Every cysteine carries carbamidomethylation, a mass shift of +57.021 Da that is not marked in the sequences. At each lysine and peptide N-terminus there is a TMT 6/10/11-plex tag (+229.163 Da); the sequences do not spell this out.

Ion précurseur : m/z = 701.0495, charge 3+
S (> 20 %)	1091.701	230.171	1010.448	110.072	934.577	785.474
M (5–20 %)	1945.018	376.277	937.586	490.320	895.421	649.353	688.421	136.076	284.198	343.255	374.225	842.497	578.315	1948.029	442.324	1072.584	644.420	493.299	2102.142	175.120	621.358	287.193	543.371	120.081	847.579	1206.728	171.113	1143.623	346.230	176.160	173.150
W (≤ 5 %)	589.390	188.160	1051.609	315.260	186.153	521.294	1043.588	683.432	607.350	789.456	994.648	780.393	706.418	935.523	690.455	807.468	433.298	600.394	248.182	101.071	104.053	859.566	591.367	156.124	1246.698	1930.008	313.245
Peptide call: GSFGAMDDPFKNK, probability 0.99
Mods: only the fixed ones
Molecular formula: C86[13C]12H152N19[15N]3O26S
Monoisotopic mass: 2100.1282 Da
Error: -0.7 ppm
Share of listed intensity explained: 53%
Source protein: Epidermal growth factor receptor substrate 15-like 1 (EPS15L1, Q9UBC2)
Protein positions: 592-604
Residues whose order the peaks leave open: none
What each peak is: y_1 at 376.277 | y_2 at 490.320 | y_3 at 847.579 | y_4 at 994.648 | y_5 at 1091.701 | y_6 at 1206.728 | b_1 at 287.193 | b_2 at 374.225 | b_3 at 521.294 | b_4 at 578.315 | b_5 at 649.353 | b_6 at 780.393 | b_7 at 895.421 | b_8 at 1010.448 | a_2 at 346.230 | a_3 at 493.299 | a_5 at 621.358 | imm(M) at 104.053 | imm(F) at 120.081 | intact tag at 230.171

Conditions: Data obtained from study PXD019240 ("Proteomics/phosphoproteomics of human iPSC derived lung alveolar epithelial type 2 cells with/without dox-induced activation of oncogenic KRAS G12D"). Species of origin: Homo sapiens. Sample conditions: strain: iPSC line with NKX2-1 GFP and SFTPC tdTomato reporters; material: iPSC-derived alveolar epithelial type 2 cells; genotype: doxycycline-inducible KRAS G12D in AAVS1; extract: whole proteome; tmt mix: doxycycline vs vehicle. Protease: trypsin. MS instrument: Q Exactive HF-X. The peak lists were processed by MaxQuant, which moves fragments of known charge to their 1+ m/z.